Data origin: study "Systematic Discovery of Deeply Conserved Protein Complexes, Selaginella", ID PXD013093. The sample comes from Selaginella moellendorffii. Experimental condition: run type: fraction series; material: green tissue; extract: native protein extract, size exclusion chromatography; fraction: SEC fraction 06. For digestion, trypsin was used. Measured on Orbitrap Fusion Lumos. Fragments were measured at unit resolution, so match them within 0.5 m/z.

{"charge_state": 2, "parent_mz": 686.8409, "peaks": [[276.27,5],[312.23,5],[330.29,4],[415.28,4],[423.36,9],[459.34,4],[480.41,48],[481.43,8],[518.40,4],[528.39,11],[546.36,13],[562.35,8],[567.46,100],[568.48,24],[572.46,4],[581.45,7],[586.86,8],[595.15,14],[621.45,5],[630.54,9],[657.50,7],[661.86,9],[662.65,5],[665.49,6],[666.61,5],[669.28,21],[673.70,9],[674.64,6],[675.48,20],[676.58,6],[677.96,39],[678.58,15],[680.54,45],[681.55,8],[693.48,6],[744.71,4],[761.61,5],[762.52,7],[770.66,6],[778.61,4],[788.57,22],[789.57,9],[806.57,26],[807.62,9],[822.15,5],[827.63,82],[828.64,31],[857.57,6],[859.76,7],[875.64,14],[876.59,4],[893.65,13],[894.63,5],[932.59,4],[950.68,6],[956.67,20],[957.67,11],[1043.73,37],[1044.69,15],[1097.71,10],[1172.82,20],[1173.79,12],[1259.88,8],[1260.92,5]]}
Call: ISESEFISGFTR, probability 99%
Modifications: none | Theoretical neutral mass: 1371.6670 Da | Mass error: +0.1 ppm | Intensity explained: 82% | Bonds covered: 10 of 11 | Neutral mass: 1371.667 Da
Labelled peaks: y2 +TR at 276.27 | y3 +F at 423.36 | y4 +G at 480.41 | y5 +S at 567.46 | y6 +I at 680.54 | y7 +F at 827.63 | y8 +E at 956.67 | y9 +S at 1043.73 | y10 +E at 1172.82 | y10++ at 586.86 | y11 +S at 1259.88 | y11++ at 630.54 | b3 +ISE at 330.29 | b5 +SE at 546.36 | b6 +F at 693.48 | b7 +I at 806.57 | b8 +S at 893.65 | b9 +G at 950.68 | b10 +F at 1097.71 | b3-H2O at 312.23 | b5-H2O at 528.39 | b6-H2O at 675.48 | b7-H2O at 788.57 | b8-H2O at 875.64 | b9-H2O at 932.59 | a5 at 518.40 | a6 at 665.49 | a7 at 778.61 | parent-H2O++ at 677.96 | y4 iso1 at 481.43 | y5 iso1 at 568.48 | b6-H2O iso1 at 676.58 | y6 iso1 at 681.55 | b7-H2O iso1 at 789.57 | b7 iso1 at 807.62 | y7 iso1 at 828.64 | b8 iso1 at 894.63 | y8 iso1 at 957.67 | y9 iso1 at 1044.69 | y10 iso1 at 1173.79 | y11 iso1 at 1260.92